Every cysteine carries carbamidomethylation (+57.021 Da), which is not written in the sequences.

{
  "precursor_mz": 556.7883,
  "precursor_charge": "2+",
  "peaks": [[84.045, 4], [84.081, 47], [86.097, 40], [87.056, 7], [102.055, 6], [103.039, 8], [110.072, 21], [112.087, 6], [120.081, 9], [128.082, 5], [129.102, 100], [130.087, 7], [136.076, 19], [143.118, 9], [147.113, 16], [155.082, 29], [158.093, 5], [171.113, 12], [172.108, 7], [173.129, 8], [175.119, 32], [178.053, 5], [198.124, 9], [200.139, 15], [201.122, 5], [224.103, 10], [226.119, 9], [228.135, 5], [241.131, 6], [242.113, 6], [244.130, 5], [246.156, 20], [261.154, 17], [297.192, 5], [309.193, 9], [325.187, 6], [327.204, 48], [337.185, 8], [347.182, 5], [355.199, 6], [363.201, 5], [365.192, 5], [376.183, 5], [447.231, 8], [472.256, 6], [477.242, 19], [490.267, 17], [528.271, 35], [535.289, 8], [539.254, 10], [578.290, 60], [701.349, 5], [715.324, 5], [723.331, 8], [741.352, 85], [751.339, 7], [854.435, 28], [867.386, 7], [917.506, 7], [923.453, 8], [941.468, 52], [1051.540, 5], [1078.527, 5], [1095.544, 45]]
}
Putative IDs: {"(carb)-KSLYTNTSR": "90%"}
Molecular formula: C46H77N15O17; Calculated monoisotopic mass: 1111.5622 Da; Precursor error: -0.1 ppm; Matched intensity: 43%; Bond coverage: 7 of 8; Source protein: Large ribosomal subunit protein uL3 (RPL3, P14126)
Annotation: y1 +R at 175.12; y3 +TS at 363.20; y4 +N at 477.24; y5 +T at 578.29; y6 +Y at 741.35; y7 +L at 854.44; y8 +S at 941.47; b1 +(carb)-K at 172.11; b4 +SLY at 535.29; y1-NH3 at 158.09; y8-H2O at 923.45; b2-H2O at 241.13; b2-NH3 at 242.11; b3-NH3 at 355.20; Imm-K-NH3 at 84.08; Imm-L/I at 86.10; Imm-N at 87.06; Imm-R-NH3 at 112.09; Imm-Y at 136.08

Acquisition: The study covers Chlamydomonas reinhardtii and Saccharomyces cerevisiae. Recorded for this sample: material: cell lysate; medium: full medium with 2% glucose; extract: GFP-Trap co-immunoprecipitation, on-bead tryptic digest. The digest was prepared with trypsin. These spectra were measured on Q Exactive HF. Fragment m/z values are singly charged equivalents where a charge could be assigned, and as recorded otherwise.